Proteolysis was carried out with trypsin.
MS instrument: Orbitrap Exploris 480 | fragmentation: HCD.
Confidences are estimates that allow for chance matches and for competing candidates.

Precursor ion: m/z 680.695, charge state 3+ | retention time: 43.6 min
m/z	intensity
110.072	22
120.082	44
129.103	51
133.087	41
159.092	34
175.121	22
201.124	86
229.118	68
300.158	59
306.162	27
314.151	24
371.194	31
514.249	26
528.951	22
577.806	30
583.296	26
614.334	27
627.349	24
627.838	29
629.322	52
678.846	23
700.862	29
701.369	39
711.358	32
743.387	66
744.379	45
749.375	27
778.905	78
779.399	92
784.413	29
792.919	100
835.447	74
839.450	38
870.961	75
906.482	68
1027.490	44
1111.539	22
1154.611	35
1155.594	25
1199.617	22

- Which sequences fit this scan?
  DLAALAEVGAFRPDLYYR, firm

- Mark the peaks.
  201.124	a2
778.905	y13²⁺
870.961	y15²⁺
835.447	y14²⁺
906.482	y16²⁺
229.118	b2
743.387	y12²⁺
300.158	b3
629.322	y10²⁺
120.082	imm F
711.358	y5-H2O
371.194	b4
614.334	y4
678.846	y11²⁺
175.121	y1

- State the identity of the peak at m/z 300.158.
  It is b3 at m/z 300.158: the first 3 residues (DLA), charge 1+.